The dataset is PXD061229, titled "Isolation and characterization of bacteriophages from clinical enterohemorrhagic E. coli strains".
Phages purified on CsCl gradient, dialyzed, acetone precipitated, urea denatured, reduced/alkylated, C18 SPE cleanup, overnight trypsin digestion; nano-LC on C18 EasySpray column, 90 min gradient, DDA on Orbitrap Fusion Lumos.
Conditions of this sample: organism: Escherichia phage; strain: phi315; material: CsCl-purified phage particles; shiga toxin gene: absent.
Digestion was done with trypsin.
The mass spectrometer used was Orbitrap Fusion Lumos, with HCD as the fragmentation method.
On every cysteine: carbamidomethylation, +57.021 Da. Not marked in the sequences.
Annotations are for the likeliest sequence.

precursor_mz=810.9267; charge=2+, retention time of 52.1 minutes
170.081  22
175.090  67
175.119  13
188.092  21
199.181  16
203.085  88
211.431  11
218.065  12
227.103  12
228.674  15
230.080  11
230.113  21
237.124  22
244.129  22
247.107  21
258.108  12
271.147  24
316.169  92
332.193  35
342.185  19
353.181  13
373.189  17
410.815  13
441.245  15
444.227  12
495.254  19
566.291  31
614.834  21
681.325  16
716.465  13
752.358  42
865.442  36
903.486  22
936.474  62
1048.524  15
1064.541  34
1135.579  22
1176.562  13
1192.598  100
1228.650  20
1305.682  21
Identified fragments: 332.193 y3 +GQK, 495.254 y4 +Y, 566.291 y5 +A, 681.325 y6 +N[Deamidated], 752.358 y7 +A, 865.442 y8 +L, 936.474 y9 +A, 1064.541 y10 +Q, 1135.579 y11 +A, 1192.598 y12 +G, 1305.682 y13 +L, 203.085 b2 +AM, 316.169 b3 +L, 175.090 a2, 258.108 int AN[Deamidated]A
Interpretation: AMLLGAQALAN[Deamidated]AYGQK (confidence 99%)
Theoretical neutral mass: 1619.8341 Da | Precursor error: +2.9 ppm | Intensity explained: 61% | Bonds covered: 12 of 15 | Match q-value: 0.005